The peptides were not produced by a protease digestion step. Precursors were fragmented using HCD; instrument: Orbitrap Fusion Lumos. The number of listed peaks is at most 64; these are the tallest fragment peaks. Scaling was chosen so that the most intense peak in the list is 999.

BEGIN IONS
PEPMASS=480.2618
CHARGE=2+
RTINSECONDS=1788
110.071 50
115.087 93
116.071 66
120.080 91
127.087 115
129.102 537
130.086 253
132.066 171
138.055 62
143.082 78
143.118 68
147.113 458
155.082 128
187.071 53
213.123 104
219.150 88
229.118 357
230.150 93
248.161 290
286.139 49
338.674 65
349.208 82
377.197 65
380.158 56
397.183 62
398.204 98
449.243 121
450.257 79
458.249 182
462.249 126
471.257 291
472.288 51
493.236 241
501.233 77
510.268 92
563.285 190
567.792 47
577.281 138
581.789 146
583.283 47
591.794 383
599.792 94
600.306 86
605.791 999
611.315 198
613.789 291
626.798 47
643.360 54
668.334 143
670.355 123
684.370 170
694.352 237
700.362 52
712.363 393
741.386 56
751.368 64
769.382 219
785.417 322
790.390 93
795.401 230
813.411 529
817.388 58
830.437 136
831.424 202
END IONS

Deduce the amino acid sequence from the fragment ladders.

The uncharged mass of the precursor at m/z 480.2618 (2+) is 958.509 Da.

Take water plus a proton (19.018) as the start and read the y series from the C-terminus:
y1 147.113: +128.095 = K
y2 248.161: +101.048 = T
y3 349.208: +101.047 = T
y4 450.257: +101.049 = T
Delta mass, final y ion to intact peptide (MH+): 509.26 = residues left unassigned

From the N-terminus, the b series, with one proton (1.007) as its origin:
b 397.183: +396.176 = residues left unassigned
b 510.268: +113.085 = L/I
b 611.315: +101.047 = T
b 712.363: +101.048 = T
b 813.411: +101.048 = T
Beyond the last b ion, up to the whole peptide (MH+, less water): 128.09 = K

From these steps alone: {396.176}LTTTK. Mass does not tell L from I, so L stands for either.

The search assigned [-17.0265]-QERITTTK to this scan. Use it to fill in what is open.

[-17.0265]-QER weighs 396.176, for the gap of 396.176.
The peptide's calculated mass is 958.508 Da.

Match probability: 99%
Fragment matches:
m/z 147.113: y1
m/z 248.161: y2
m/z 349.208: y3
m/z 450.257: y4
m/z 397.183: b3
m/z 510.268: b4
m/z 611.315: b5
m/z 712.363: b6
m/z 813.411: b7
m/z 129.102: y1-H2O
m/z 130.086: y1-NH3
m/z 230.150: y2-H2O
m/z 380.158: b3-NH3
m/z 493.236: b4-NH3
m/z 694.352: b6-H2O
m/z 795.401: b7-H2O
m/z 398.204: b7-H2O²⁺
m/z 684.370: a6
m/z 785.417: a7
m/z 471.257: p-H2O²⁺
m/z 472.288: internal RITT